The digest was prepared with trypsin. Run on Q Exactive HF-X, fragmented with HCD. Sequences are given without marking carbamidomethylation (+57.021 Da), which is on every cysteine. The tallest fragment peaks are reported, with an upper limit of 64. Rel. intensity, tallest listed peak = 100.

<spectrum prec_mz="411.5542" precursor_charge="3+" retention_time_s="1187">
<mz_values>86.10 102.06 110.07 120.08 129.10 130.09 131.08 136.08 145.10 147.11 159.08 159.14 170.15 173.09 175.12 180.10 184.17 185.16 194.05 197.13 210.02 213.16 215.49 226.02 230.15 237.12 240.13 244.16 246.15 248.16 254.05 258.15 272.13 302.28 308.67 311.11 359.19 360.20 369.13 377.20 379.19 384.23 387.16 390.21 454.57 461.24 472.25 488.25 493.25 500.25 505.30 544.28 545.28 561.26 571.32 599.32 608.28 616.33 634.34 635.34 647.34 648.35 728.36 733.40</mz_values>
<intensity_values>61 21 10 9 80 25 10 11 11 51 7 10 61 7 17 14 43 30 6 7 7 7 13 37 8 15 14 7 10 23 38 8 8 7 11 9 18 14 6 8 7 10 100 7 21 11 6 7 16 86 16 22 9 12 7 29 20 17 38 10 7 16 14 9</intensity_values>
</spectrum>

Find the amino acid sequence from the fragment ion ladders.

The uncharged mass of the precursor at m/z 411.5542 (3+) is 1231.641 Da.

y series, reading in from the C-terminus, initial value water plus a proton (19.018):
y1 147.11: +128.09 = K
y2 248.16: +101.05 = T
y3 377.20: +129.04 = E
y4 505.30: +128.10 = K
y5 634.34: +129.04 = E
y6 733.40: +99.06 = V
Intact peptide (MH+) less the final y ion: 499.25 = residues left unassigned

Start at 1.007 (a proton) and follow the b series from the N-terminus:
b2 272.13: +271.12 = a mass that would fit D + R
b3 387.16: +115.03 = D
b4 500.25: +113.09 = L/I
b5 599.32: +99.07 = V
b6 728.36: +129.04 = E

Result: (271.12 Da)DLVEKETK, incomplete where a mass is shown. Leu and Ile weigh the same, so both are written L.

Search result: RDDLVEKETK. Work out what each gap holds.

271.12 = RD (calculated 271.128)
Peptide mass: 1231.641 Da (calculated).

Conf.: almost certain
Ion assignments:
immonium L/I: 86.10
immonium E: 102.06
y1-H2O: 129.10
y1-NH3: 130.09
y1: 147.11
y3-H2O++: 180.10
int(LV-CO): 185.16
int(LV): 213.16
y2-H2O: 230.15
int(EK-H2O): 240.13
y2: 248.16
int(EK): 258.15
b2: 272.13
y5-H2O++: 308.67
y3-H2O: 359.19
y3: 377.20
b3: 387.16
y8-H2O++: 472.25
b8++: 493.25
b4: 500.25
y4: 505.30
a5: 571.32
b5: 599.32
y5-H2O: 616.33
y5: 634.34
b6: 728.36
y6: 733.40